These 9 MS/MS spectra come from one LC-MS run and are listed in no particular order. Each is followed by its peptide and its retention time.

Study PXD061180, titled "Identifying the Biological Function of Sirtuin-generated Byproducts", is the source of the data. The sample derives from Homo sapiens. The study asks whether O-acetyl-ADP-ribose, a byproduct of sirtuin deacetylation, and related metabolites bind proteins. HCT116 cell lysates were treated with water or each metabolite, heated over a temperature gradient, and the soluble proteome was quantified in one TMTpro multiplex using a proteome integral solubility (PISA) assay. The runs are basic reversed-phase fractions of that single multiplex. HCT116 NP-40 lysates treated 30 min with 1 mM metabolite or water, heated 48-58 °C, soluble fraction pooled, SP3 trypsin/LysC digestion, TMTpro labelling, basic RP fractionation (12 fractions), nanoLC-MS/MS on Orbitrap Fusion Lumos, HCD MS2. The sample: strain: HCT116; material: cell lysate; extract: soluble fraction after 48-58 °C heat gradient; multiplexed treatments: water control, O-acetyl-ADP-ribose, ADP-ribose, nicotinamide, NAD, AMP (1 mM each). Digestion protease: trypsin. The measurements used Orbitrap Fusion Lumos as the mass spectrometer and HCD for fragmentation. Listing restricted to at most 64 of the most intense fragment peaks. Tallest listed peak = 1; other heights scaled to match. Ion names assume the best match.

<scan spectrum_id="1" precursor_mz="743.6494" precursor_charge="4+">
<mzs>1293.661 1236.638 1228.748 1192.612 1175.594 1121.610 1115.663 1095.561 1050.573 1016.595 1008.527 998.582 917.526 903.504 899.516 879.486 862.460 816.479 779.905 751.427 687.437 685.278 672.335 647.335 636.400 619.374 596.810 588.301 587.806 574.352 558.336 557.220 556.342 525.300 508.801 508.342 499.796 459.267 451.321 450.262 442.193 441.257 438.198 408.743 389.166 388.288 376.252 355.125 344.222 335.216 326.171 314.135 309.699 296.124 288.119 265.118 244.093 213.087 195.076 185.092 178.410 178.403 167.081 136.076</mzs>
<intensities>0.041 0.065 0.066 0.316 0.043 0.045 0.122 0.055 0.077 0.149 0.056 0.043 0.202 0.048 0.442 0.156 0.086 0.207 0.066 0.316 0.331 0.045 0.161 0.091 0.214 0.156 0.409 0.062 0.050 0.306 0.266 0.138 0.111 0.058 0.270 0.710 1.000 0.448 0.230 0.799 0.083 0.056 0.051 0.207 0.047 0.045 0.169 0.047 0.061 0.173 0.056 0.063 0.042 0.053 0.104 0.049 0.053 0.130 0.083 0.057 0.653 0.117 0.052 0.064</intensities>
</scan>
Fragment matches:
136.076,imm(Y)
167.081,int(PS-H2O)
185.092,int(PS)
244.093,int(QD)
265.118,int(YT)
288.119,int(TGE)
296.124,int(PSE-H2O)
314.135,int(PSE)
376.252,b1
389.166,int(TGET)
442.193,int(PSEQ)
451.321,y1
508.342,y2
556.342,b3-H2O
557.220,int(PSEQD)
574.352,b3
587.806,y8-H2O^2+
588.301,y8-NH3^2+
596.810,y8^2+
619.374,y3-NH3
636.400,y3
647.335,y9^2+
685.278,int(PSEQDQ)
687.437,b4
751.427,y4
816.479,b5
862.460,y5-NH3
879.486,y5
899.516,b6-H2O
917.526,b6
998.582,b7-H2O
1008.527,y6
1016.595,b7
1095.561,y7
1115.663,b8
1175.594,y8-NH3
1192.612,y8
1228.748,b9
1293.661,y9
Proposed peptide: (+304.21)-APTIETVVLYTGETPSEQDQGK(+304.21)
Match confidence: near certain
Alternative assignments: none
Elution time: 73.4 minutes

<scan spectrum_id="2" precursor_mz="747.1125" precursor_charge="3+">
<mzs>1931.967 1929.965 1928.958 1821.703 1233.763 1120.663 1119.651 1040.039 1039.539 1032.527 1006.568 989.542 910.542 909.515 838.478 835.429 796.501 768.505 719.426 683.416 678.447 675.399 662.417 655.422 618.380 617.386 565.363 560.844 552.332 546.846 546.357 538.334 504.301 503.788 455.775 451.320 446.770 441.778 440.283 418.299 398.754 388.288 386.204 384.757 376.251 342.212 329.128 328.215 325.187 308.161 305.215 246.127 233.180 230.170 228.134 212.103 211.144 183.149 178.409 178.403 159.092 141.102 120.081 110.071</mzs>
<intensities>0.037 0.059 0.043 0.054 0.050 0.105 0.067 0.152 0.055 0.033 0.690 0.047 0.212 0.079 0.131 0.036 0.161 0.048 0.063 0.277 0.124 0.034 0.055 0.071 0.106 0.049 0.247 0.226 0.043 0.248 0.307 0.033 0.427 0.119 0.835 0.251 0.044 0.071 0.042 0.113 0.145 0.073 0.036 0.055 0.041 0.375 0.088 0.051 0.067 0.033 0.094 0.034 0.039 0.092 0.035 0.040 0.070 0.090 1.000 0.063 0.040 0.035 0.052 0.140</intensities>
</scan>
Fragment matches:
110.071,imm(H)
183.149,int(PL-CO)
211.144,int(PL)
212.103,int(NP)
228.134,int(IN)
305.215,whole tag
325.187,int(INP)
329.128,int(PAC(+57.02))
342.212,b3^2+
398.754,b4^2+
418.299,b1
446.770,b5-H2O^2+
451.320,y1
455.775,b5^2+
503.788,y6^2+
504.301,b6^2+
546.357,b2
552.332,b7-NH3^2+
560.844,b7^2+
565.363,y2
617.386,b8^2+
655.422,a3
678.447,y3
683.416,b3
768.505,a4
796.501,b4
838.478,y4
909.515,y5
910.542,b5
989.542,y6-NH3
1006.568,y6
1119.651,y7
1233.763,b8
Proposed peptide: (+304.21)-LQHINPLLPAC(+57.02)LNK(+304.21)
Match confidence: near certain
Alternative assignments: none
Elution time: 69.6 minutes

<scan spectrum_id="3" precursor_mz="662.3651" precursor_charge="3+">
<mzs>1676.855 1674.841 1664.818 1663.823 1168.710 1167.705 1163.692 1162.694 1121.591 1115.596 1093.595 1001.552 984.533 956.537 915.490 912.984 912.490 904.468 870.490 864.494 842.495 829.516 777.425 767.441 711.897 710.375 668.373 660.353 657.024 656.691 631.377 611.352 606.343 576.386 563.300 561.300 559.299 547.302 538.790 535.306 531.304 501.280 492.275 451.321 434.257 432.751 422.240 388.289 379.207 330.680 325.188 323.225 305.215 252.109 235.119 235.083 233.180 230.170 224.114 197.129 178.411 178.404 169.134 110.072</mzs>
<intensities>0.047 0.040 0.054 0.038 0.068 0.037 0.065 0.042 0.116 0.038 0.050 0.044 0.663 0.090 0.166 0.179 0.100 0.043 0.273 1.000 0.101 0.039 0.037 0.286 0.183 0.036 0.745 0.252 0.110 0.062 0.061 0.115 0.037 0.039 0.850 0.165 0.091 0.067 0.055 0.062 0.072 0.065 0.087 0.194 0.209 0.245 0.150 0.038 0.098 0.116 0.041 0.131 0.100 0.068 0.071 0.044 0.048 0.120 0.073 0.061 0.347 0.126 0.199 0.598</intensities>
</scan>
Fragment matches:
110.072,imm(H)
169.134,int(PV-CO)
197.129,int(PV)
224.114,int(NH-CO)
235.119,int(HP)
252.109,int(NH)
305.215,whole tag
325.188,int(PIN)
422.240,int(PPIN)
432.751,y5^2+
434.257,b1
451.321,y1
501.280,y6^2+
535.306,a2
559.299,int(PPINH)
561.300,b7^2+
563.300,b2
611.352,y2
656.691,prec-NH3^3+
657.024,prec-NH3^3+ iso1
660.353,b3
668.373,y3
711.897,y10^2+
767.441,y4
842.495,a5
864.494,y5
870.490,b5
956.537,a6
984.533,b6
1001.552,y6
1093.595,a7
1115.596,y7
1121.591,b7
Proposed peptide: (+304.21)-EEPPINHPVGC(+57.02)K(+304.21)
Match confidence: near certain
Alternative assignments: none
Elution time: 15.5 minutes

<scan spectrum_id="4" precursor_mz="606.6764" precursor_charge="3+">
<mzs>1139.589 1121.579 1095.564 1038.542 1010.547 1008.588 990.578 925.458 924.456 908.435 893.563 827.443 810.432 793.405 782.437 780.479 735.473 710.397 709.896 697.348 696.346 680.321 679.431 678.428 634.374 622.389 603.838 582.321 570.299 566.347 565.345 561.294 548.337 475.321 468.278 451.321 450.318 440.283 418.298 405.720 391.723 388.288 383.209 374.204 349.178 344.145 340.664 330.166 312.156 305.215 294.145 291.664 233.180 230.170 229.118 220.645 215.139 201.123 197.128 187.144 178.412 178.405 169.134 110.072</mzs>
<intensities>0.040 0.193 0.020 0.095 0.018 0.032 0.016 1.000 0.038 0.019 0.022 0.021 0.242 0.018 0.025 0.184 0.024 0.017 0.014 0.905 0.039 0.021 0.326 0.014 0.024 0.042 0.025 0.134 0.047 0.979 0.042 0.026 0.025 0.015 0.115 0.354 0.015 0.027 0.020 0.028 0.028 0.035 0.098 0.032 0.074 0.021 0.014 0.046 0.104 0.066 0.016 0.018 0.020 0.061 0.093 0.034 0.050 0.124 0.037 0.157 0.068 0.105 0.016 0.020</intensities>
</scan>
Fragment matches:
187.144,int(LT-CO)
197.128,int(LT-H2O)
201.123,int(DI-CO)
215.139,int(LT)
229.118,int(DI)
305.215,whole tag
312.156,int(DLT-H2O)
330.166,int(DLT)
344.145,int(DID)
440.283,a1
451.321,y1
468.278,b1
548.337,y2-H2O
566.347,y2
582.321,b2
679.431,y3
680.321,b3-NH3
697.348,b3
780.479,y4
782.437,a4
793.405,b4-NH3
810.432,b4
893.563,y5
908.435,b5-NH3
925.458,b5
990.578,y6-H2O
1008.588,y6
1010.547,a6
1038.542,b6
1121.579,b7-H2O
1139.589,b7
Proposed peptide: (+304.21)-YNDIDLTIDK(+304.21)
Match confidence: near certain
Alternative assignments: none
Elution time: 51.6 minutes

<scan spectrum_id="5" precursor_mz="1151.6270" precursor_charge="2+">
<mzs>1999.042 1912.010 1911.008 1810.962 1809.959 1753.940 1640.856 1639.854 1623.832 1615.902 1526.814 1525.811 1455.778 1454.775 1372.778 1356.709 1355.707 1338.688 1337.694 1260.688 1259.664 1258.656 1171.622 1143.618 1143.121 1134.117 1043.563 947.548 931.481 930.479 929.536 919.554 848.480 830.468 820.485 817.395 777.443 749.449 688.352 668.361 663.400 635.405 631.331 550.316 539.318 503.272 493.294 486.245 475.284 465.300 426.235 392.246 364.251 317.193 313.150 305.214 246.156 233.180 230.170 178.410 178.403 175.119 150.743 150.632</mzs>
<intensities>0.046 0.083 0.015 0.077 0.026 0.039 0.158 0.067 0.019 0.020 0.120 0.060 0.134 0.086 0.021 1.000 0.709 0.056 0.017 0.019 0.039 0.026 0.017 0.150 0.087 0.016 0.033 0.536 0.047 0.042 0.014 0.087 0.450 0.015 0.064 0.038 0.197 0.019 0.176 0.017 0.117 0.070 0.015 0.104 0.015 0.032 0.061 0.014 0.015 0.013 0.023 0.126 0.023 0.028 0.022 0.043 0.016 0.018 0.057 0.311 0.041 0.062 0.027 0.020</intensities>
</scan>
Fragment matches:
175.119,y1
246.156,y2
305.214,whole tag
313.150,int(PSQ)
317.193,y3
364.251,a1
392.246,b1
426.235,int(PSQI)
465.300,a2
475.284,b2-H2O
486.245,y4-NH3
493.294,b2
503.272,y4
539.318,int(PSQIL)
550.316,b3
631.331,y5
635.405,a4
663.400,b4
668.361,int(PSQILE)
688.352,y6
749.449,a5
777.443,b5
817.395,y7
820.485,a6
830.468,b6-H2O
848.480,b6
919.554,a7
929.536,b7-H2O
930.479,y8
931.481,y8 iso1
947.548,b7
1043.563,y9
1143.121,prec-NH3^2+
1143.618,prec-NH3^2+ iso1
1171.622,y10
1258.656,y11
1259.664,y11 iso1
1337.694,y12-H2O
1338.688,y12-NH3
1355.707,y12
1356.709,y12 iso1
1372.778,b11
1454.775,y13
1455.778,y13 iso1
1525.811,y14
1639.854,y15
1809.959,y17
1911.008,y18
Proposed peptide: (+304.21)-STGLNAVPSQILEGQWAAR
Match confidence: near certain
Alternative assignments: none
Elution time: 79.0 minutes

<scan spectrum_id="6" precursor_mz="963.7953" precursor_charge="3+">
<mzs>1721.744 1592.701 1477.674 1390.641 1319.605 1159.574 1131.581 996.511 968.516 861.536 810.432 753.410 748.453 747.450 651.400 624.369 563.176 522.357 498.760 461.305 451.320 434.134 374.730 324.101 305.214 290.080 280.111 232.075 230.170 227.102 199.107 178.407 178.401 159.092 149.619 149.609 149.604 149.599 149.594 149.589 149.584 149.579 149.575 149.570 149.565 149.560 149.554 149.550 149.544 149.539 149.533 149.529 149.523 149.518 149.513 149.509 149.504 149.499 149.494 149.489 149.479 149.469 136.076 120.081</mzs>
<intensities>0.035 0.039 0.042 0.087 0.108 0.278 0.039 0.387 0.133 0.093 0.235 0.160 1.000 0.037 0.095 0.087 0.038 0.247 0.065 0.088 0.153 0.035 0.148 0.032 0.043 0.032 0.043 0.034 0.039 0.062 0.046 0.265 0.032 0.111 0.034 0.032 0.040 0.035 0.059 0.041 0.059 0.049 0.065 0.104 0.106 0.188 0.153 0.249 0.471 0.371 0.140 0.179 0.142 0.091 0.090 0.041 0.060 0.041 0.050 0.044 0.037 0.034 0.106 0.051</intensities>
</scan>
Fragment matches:
120.081,imm(F)
136.076,imm(Y)
159.092,imm(W)
199.107,int(PE-CO)
227.102,int(PE)
232.075,int(C(+57.02)A)
290.080,int(EC(+57.02))
305.214,whole tag
324.101,int(YC(+57.02))
374.730,y4^2+
434.134,int(C(+57.02)ASD)
451.320,y1
461.305,b2
522.357,y2
624.369,b3
651.400,y3
748.453,y4
753.410,b4
810.432,b5
861.536,y5
968.516,a6
996.511,b6
1131.581,a7
1159.574,b7
1319.605,b8
1390.641,b9
1477.674,b10
1592.701,b11
1721.744,b12
Proposed peptide: (+304.21)-GVYEGWYC(+57.02)ASDEC(+57.02)FLPEAK(+304.21)
Match confidence: near certain
Alternative assignments: none
Elution time: 78.3 minutes

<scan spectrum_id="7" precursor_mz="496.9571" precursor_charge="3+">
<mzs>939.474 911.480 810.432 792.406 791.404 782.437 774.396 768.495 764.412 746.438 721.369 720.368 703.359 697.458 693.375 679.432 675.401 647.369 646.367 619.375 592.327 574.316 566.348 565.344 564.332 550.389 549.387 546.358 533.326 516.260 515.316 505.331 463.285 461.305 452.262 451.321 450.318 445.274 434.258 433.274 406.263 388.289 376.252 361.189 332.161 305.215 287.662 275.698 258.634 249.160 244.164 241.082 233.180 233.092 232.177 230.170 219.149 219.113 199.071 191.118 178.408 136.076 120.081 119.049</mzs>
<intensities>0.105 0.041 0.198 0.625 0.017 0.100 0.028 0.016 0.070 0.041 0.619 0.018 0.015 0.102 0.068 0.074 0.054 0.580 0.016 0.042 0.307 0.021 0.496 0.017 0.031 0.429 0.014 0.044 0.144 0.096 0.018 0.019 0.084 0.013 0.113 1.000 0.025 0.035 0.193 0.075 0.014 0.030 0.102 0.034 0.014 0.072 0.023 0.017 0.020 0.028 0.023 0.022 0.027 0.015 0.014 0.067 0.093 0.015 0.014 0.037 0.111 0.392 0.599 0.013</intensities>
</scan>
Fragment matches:
120.081,imm(F)
191.118,int(AF-CO)
219.113,int(AF)
275.698,y2^2+
305.215,whole tag
376.252,b1
445.274,b2-H2O
451.321,y1
463.285,b2
550.389,y2
564.332,a3
574.316,b3-H2O
592.327,b3
693.375,a4
697.458,y3
703.359,b4-H2O
721.369,b4
764.412,a5
768.495,y4
774.396,b5-H2O
792.406,b5
911.480,a6
939.474,b6
Proposed peptide: (+304.21)-ASEEAFVK(+304.21)
Match confidence: near certain
Alternative assignments: none
Elution time: 23.9 minutes

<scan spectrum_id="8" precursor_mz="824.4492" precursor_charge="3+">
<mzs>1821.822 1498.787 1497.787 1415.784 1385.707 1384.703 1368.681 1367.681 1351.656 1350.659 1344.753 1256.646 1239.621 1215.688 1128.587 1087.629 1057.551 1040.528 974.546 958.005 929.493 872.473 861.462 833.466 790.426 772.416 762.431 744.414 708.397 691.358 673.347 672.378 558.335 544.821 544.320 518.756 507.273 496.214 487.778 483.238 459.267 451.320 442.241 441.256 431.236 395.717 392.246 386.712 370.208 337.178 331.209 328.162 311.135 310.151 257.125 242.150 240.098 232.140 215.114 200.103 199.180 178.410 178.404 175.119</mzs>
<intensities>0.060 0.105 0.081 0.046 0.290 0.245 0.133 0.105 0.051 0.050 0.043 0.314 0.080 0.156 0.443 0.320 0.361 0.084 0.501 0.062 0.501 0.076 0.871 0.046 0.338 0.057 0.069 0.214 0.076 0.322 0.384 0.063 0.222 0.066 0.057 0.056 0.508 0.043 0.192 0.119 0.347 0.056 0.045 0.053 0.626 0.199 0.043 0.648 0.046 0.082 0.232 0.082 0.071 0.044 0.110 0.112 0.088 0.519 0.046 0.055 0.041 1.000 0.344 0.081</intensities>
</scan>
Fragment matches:
175.119,y1
200.103,int(QA)
215.114,y2-NH3
232.140,y2
242.150,int(LQ)
257.125,int(QQ)
328.162,int(QQA)
331.209,y3
370.208,int(LQQ)
392.246,b1
441.256,y4-H2O
442.241,y4-NH3
459.267,y4
507.273,b2
558.335,y5
673.347,b4-H2O
691.358,b4
744.414,y6
762.431,a5
772.416,b5-H2O
790.426,b5
833.466,a6
861.462,b6
872.473,y7
929.493,y8
974.546,b7
1040.528,y9-NH3
1057.551,y9
1087.629,b8
1128.587,y10
1215.688,b9
1239.621,y11-NH3
1256.646,y11
1367.681,y12-NH3
1368.681,y12-NH3 iso1
1384.703,y12
1385.707,y12 iso1
1497.787,y13
1498.787,y13 iso1
Proposed peptide: (+304.21)-SDPSVALLQQAQGQWVQVGR
Match confidence: near certain
Alternative assignments: none
Elution time: 75.4 minutes

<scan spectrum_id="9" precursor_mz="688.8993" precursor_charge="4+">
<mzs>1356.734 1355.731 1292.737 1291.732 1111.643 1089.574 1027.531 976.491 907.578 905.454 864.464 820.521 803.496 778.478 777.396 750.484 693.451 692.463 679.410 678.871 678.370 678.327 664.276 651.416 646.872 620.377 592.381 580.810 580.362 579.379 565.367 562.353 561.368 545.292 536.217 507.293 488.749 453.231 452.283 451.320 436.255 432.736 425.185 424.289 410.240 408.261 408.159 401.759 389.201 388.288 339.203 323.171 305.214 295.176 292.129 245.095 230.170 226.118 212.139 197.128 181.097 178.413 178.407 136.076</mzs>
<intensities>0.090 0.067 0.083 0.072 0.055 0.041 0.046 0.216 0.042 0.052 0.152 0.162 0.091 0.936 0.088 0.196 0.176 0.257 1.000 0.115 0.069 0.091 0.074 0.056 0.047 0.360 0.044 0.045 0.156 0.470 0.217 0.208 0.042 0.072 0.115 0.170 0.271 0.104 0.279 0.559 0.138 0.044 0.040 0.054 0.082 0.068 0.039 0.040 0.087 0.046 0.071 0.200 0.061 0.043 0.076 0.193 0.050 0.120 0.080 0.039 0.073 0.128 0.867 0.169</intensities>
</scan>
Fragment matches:
136.076,imm(Y)
197.128,int(VP)
226.118,int(PQ)
245.095,int(PM(+15.99))
292.129,int(YQ)
305.214,whole tag
323.171,int(PPQ)
339.203,int(PQI)
408.159,int(PM(+15.99)Y)
410.240,int(PQIA)
424.289,a1
436.255,int(PPQI)
451.320,y1
452.283,b1
507.293,int(PPQIA)
536.217,int(PM(+15.99)YQ)
561.368,y2-H2O
562.353,y2-NH3
565.367,b2
579.379,y2
620.377,int(PPQIAL)
651.416,a3
664.276,int(PM(+15.99)YQQ)
678.370,y8^2+
679.410,b3
692.463,y3
750.484,a4
778.478,b4
803.496,y4-NH3
820.521,y4
1111.643,y6
1291.732,y8-CH4SO
1292.737,y8-CH4SO iso1
1355.731,y8
1356.734,y8 iso1
Proposed peptide: (+304.21)-FINVPPQIALPM(+15.99)YQQLQK(+304.21)
Match confidence: near certain
Alternative assignments: none
Elution time: 84.0 minutes